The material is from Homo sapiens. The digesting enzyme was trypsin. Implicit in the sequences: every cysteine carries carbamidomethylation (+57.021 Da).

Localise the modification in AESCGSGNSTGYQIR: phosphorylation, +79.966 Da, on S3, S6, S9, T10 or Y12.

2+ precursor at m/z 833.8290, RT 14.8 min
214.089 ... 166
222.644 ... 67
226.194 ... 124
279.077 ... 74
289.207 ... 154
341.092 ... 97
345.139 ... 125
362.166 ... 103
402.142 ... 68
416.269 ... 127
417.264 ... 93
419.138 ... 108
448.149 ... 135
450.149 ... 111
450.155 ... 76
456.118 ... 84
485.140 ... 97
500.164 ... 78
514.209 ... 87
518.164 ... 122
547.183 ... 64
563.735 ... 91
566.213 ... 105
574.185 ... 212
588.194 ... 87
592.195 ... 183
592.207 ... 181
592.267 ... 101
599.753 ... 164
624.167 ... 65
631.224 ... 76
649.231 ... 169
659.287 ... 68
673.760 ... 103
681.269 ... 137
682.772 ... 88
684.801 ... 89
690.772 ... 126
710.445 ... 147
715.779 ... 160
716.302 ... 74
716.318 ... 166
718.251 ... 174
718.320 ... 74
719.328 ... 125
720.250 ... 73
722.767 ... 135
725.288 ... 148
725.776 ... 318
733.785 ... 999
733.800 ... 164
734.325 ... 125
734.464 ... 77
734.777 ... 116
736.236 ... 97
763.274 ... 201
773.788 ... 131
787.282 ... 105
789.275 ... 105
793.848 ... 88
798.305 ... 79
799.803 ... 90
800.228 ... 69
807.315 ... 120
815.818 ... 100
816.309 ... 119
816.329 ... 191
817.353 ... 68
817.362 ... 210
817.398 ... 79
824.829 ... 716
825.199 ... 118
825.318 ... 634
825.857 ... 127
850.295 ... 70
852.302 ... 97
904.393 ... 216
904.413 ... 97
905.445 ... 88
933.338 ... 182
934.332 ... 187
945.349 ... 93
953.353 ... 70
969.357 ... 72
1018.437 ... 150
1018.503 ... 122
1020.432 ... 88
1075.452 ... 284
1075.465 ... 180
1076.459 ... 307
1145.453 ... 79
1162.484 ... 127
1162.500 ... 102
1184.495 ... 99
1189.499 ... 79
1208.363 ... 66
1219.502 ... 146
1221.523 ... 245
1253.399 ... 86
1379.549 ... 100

Assigned site Y12: AESCGSGNSTGY[Phospho]QIR. With the modification on Y12 there is a fit to y(4) at 659.287 and y(5) at 716.318; with it on T10 there is not. On the basis of y(5) at 716.318, y(6) at 817.362 and b(9) at 850.295, the site that fits is Y12, not S9. For y(6) at 817.362, y(7) at 904.393 and y(9) at 1075.452, Y12 gives a match and placement on S6 gives none.

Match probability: 0.99
Interpreted peaks: 416.269 = y(3), 659.287 = y(4), 716.318 = y(5), 817.362 = y(6), 904.393 = y(7), 1018.437 = y(8), 1075.452 = y(9), 1162.484 = y(10), 1219.502 = y(11), 1379.549 = y(12), 733.785 = y(13)(2+), 798.305 = y(14)(2+), 448.149 = b(4), 592.207 = b(6), 649.231 = b(7), 763.274 = b(8), 850.295 = b(9), 1145.453 = y(10)-NH3, 681.269 = y(12)-H2O(2+), 725.288 = y(13)-NH3(2+), 574.185 = b(6)-H2O, 631.224 = b(7)-H2O, 933.338 = b(10)-H2O, 934.332 = b(10)-NH3, 824.829 = precursor-H2O(2+), 825.318 = precursor-NH3(2+), 1076.459 = y(9)+i